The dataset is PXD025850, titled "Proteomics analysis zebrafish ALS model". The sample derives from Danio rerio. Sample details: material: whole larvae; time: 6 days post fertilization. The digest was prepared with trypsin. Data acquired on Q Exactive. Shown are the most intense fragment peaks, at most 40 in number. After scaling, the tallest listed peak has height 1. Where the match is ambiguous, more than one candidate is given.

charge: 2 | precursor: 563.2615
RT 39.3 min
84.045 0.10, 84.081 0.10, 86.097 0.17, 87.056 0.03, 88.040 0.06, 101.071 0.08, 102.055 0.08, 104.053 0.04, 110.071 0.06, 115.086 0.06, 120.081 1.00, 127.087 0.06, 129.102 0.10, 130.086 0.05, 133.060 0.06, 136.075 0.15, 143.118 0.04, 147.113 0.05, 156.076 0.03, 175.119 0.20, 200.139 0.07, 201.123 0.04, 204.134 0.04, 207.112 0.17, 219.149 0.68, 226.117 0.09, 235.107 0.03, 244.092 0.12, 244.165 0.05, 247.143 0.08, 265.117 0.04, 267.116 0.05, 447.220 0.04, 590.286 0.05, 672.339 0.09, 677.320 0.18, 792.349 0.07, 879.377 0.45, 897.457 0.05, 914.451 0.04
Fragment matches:
* 175.119 = y1 +R
* 590.286 = y5
* 677.320 = y6 +S
* 792.349 = y7 +D
* 879.377 = y8 +S
* 247.143 = b2 +FV
* 219.149 = a2
* 87.056 = imm(N)
* 88.040 = imm(D)
* 120.081 = imm(F)
Likeliest peptide: FVSDSSNVDR
Match confidence: 99%
Calculated mass: 1124.5098 Da; Precursor mass error: -1.2 ppm; Explained intensity: 57%; Bond coverage: 5 of 9; Stretches of unproven order: F1-V2, S6-D9